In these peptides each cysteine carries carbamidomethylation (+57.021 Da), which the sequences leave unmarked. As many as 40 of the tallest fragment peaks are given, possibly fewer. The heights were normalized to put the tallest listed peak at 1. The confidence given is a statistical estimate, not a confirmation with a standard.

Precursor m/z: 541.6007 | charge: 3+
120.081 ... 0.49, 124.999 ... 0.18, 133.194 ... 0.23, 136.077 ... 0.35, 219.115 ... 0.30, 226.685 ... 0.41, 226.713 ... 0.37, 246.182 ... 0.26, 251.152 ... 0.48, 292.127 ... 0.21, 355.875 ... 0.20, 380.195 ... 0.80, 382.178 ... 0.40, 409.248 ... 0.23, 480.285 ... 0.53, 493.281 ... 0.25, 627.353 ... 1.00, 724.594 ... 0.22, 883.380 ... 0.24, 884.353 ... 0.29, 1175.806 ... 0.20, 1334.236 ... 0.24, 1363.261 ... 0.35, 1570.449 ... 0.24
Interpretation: LHEICDDIFAYVK
Confidence: almost certain, 99%
Modifications: only the fixed ones | Elemental formula: C74H111N17O22S | Bonds covered: 8 of 12 | Species: Homo sapiens | Neutral mass: 1621.780 Da | Residues whose order the peaks leave open: L1-H2, C5-D7, V12-K13
Peaks accounted for:
  246.182 y2+
  409.248 y3+
  480.285 y4+
  627.353 y5+
  251.152 b2+
  380.195 b3+
  493.281 b4+
  883.380 b7+
  219.115 int(FA)
  382.178 int(FAY)
  120.081 immonium F
  136.077 immonium Y

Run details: Origin (species): Homo sapiens. The digest was prepared with trypsin. MS2 spectra: HCD, acquired on Orbitrap Exploris 480.